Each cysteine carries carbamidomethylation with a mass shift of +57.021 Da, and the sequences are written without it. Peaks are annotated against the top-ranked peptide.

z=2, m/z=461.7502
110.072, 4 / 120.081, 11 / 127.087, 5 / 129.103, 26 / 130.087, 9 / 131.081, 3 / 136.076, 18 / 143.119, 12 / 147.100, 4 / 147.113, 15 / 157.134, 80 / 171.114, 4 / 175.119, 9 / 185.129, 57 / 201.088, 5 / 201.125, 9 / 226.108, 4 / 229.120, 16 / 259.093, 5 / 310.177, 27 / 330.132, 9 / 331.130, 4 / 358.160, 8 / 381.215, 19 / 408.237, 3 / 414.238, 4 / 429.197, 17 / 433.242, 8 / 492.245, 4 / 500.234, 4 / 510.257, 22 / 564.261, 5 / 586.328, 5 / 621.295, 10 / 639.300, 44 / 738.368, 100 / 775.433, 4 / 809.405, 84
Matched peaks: 147.113: y1 | 310.177: y2 | 381.215: y3 | 510.257: y4 | 639.300: y5 | 738.368: y6 | 809.405: y7 | 185.129: b2 | 129.103: y1-H2O | 130.087: y1-NH3 | 492.245: y4-H2O | 621.295: y5-H2O | 157.134: a2 | 143.119: internal AV-CO | 171.114: internal AV | 201.088: internal EA | 201.125: internal VE-CO | 229.120: internal VE | 259.093: internal EE | 330.132: internal EEA | 358.160: internal VEE | 429.197: internal AVEE | 136.076: immonium Y
Top candidate: LAVEEAYK
Assignment confidence: 0.99
Modifications: none | Calculated mass: 921.4807 Da | Precursor mass error: +5.5 ppm | Cleavages seen: 7 of 7 | Protein: Desmoplakin isoform X1 (DSP, A0ABM5GAM5) | Location: 2333-2340 | Observed mass: 921.486 Da | Stretches of unproven order: none

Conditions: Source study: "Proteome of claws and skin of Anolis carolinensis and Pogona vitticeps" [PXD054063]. Species in the dataset: Anolis carolinensis and Pogona vitticeps. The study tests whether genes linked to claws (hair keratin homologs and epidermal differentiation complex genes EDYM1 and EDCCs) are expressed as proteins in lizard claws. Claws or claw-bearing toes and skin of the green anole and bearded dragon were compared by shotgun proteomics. Sample details: material: back skin. Proteolysis: trypsin. The measurements used Orbitrap Exploris 480 as the mass spectrometer and HCD for fragmentation.